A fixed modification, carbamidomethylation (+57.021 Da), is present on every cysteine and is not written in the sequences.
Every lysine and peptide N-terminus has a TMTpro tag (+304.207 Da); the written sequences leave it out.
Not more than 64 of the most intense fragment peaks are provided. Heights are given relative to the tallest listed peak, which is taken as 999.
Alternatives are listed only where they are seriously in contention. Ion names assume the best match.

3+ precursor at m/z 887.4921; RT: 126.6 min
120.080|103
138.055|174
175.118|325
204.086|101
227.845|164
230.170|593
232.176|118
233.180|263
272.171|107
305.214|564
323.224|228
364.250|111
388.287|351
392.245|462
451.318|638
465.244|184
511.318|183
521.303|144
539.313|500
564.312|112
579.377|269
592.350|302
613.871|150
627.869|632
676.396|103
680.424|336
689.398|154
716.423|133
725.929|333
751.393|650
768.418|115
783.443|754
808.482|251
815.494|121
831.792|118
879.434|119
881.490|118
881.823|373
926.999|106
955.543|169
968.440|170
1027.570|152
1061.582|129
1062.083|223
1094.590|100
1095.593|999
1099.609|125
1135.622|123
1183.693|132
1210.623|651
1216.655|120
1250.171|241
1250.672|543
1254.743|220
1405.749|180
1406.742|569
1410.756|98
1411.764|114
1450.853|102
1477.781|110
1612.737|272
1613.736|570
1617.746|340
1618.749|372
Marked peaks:
  451.32 y1 +K
  579.38 y2 +Q
  680.42 y3 +T
  808.48 y4 +Q
  1095.59 y7 +GTE
  1210.62 y8 +N(deam)
  1406.74 y10 +PV
  1477.78 y11 +A
  955.54 y12^2 +K
  1061.58 y14^2 +PD
  392.25 b1 +S
  539.31 b2 +F
  751.39 b4 +PD
  1183.69 b5 +K
  592.35 b5^2
  627.87 b6^2 +A
  676.40 b7^2 +P
  1450.85 b8 +V
  725.93 b8^2
  783.44 b9^2 +N(deam)
  927.00 b12^2 +GTE
  521.30 b2-18
  364.25 a1
  511.32 a2
  881.49 precursor-18^3
  881.82 precursor-17^3
  716.42 int PDKA
  120.08 imm F
  305.21 tag ion
  1062.08 y14^2 iso1
ID: SFPDKAPVN(deam)GTEQTQK (prob. 0.99)
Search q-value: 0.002
Order taken from the database: P3-D4, G10-E12

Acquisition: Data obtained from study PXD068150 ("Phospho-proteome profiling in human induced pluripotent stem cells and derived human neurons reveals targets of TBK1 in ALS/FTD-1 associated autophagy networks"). The sample comes from Homo sapiens. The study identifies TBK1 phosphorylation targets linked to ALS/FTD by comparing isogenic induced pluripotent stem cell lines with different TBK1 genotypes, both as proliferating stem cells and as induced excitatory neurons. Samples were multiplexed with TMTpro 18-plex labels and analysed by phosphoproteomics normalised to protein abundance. Experimental condition: method: TMTpro 18-plex, Orbitrap HCD MS2. Enzyme: trypsin. Peptide fragmentation: HCD.